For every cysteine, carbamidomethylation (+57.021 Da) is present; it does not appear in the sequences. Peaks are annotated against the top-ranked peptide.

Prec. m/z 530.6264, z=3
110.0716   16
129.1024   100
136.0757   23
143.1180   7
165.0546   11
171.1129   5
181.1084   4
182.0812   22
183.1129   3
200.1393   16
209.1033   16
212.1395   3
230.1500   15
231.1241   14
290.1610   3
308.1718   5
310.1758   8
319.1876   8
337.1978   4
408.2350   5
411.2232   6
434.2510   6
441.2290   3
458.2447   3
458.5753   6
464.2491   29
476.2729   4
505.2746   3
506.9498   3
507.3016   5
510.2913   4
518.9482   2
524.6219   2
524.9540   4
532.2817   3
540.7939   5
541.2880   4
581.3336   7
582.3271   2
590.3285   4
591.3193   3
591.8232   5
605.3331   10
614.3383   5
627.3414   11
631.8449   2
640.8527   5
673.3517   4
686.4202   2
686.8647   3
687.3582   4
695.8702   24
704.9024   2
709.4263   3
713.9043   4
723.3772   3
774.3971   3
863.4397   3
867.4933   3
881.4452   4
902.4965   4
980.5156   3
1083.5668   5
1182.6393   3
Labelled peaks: {"y1 +Y": 182.08, "y2 +K": 310.18, "y3 +T": 411.22, "y4 +V": 510.29, "y5 +A": 581.33, "y6 +K": 709.43, "y8 +GT": 867.49, "y8(2+)": 434.25, "y10 +SE": 1083.57, "y11 +V": 1182.64, "y11(2+)": 591.82, "y12(2+) +A": 627.34, "y13(2+) +H": 695.87, "y13(3+)": 464.25, "y14(3+) +K": 506.95, "b2 +AK": 200.14, "b3 +H": 337.20, "b4 +A": 408.24, "b5 +V": 507.30, "b7 +SE": 723.38, "b9 +GT": 881.45, "b9(2+)": 441.23, "b10(2+) +K": 505.27, "b11(2+) +A": 540.79, "b12(2+) +V": 590.33, "b13(2+) +T": 640.85, "b14(2+) +K": 704.90, "y13-H2O(2+)": 686.86, "y13-NH3(2+)": 687.36, "b2-NH3": 183.11, "b3-H2O": 319.19, "b9-H2O": 863.44, "b11-NH3(2+)": 532.28, "b13-H2O(2+)": 631.84, "parent-H2O(3+)": 524.62, "parent-NH3(3+)": 524.95, "int(AV-CO)": 143.12, "int(AV)": 171.11, "int(HA-CO)": 181.11, "int(HA)": 209.10, "int(TK-H2O)": 212.14, "int(TK)": 230.15, "int(HAV)": 308.17, "imm. H": 110.07, "imm. Y": 136.08}
Peptide candidates:
1. AKHAVSEGTKAVTKY [secure, 99%]
Mods: none
Elemental formula: C70H116N20O22
Error: +0.0 ppm
Intensity explained: 63%
Bonds covered: 12 of 14
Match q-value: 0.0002
Precursor neutral mass: 1588.857 Da
Residues the ladder does not order: S6-E7, G8-T9

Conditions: The sample analysed here came from Homo sapiens. Sample details: material: prefrontal cortex, sarkosyl-insoluble filament extract; clinical group: FTLD-TDP type C; extract: sarkosyl-insoluble, chymotrypsin digest; fraction: 4. Enzyme used for proteolysis: chymotrypsin. Instrument: Q Exactive Plus (fragmentation by HCD).